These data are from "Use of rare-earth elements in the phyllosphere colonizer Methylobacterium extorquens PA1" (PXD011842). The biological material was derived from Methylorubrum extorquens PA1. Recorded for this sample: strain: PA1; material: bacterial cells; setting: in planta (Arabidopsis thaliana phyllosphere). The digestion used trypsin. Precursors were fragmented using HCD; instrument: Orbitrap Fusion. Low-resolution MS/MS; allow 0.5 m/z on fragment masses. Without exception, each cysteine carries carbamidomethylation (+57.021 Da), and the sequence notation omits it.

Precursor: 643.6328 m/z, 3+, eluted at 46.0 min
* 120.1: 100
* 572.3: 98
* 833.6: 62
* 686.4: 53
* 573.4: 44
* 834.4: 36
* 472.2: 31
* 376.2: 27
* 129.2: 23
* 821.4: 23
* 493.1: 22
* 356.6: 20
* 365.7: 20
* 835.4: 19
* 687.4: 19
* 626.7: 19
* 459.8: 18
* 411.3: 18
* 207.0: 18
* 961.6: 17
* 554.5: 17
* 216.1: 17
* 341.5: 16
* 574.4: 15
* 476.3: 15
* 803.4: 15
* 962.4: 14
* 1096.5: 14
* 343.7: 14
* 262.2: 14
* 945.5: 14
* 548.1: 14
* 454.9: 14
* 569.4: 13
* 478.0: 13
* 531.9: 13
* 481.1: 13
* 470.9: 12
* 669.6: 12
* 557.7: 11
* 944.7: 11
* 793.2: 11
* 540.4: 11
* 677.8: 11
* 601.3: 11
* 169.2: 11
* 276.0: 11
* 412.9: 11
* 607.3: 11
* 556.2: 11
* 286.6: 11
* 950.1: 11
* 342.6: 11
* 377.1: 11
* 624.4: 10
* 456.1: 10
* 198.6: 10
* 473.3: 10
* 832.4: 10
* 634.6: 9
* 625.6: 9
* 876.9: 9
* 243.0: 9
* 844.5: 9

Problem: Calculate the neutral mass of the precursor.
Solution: Neutral mass = 3 × (m/z − 1.00728) = 1927.877 Da.

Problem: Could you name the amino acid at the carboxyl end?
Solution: Lysine (K)

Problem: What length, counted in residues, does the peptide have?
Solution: 17 residues long.

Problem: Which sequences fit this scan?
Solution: TNKDDCSFQFNPVGTAK
Probability: 99%

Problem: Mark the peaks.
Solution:
m/z 376.2: y4
m/z 572.3: y6
m/z 686.4: y7
m/z 833.6: y8
m/z 961.6: y9
m/z 216.1: b2
m/z 821.4: b7
m/z 411.3: b7++
m/z 1096.5: b9
m/z 556.2: b5-H2O
m/z 793.2: y14++ or a7
m/z 120.1: Imm-F
m/z 573.4: y6 M+1
m/z 687.4: y7 M+1
m/z 834.4: y8 M+1

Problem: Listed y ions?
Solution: y4, y6, y7, y8 and y9.

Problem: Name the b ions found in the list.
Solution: b2, b7 and b9.

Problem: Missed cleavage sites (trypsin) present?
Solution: Uncut after K3; total 1.